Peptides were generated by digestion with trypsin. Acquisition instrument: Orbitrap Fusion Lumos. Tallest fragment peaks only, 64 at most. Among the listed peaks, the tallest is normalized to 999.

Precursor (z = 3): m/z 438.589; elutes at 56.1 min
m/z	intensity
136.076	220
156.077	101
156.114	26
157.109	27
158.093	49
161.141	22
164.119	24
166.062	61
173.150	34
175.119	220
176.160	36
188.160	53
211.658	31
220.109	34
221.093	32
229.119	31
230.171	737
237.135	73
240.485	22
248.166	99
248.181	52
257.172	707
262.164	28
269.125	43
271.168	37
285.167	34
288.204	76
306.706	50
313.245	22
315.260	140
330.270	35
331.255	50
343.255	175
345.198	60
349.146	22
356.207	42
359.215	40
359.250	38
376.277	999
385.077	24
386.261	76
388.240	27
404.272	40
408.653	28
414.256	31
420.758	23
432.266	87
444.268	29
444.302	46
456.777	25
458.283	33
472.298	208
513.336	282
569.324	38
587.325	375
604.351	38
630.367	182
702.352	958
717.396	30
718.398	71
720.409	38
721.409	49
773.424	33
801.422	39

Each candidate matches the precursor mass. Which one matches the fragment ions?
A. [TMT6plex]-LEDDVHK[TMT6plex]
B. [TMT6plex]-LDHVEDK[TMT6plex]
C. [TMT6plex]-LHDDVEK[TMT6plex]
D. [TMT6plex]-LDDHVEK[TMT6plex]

A
How many b and y ions does each candidate match? 9 for A, 3 for B, 2 for C and 3 for D.

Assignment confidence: 0.99
Marked peaks: {"376.28": "y1", "702.35": "b4", "230.17": "whole tag", "257.17": "y2²⁺", "587.33": "b3", "513.34": "y2", "472.30": "b2", "343.26": "b1", "315.26": "a1", "237.14": "internal-VH", "306.71": "y3²⁺", "444.30": "a2", "801.42": "b5", "359.25": "y1-NH3", "773.42": "a5"}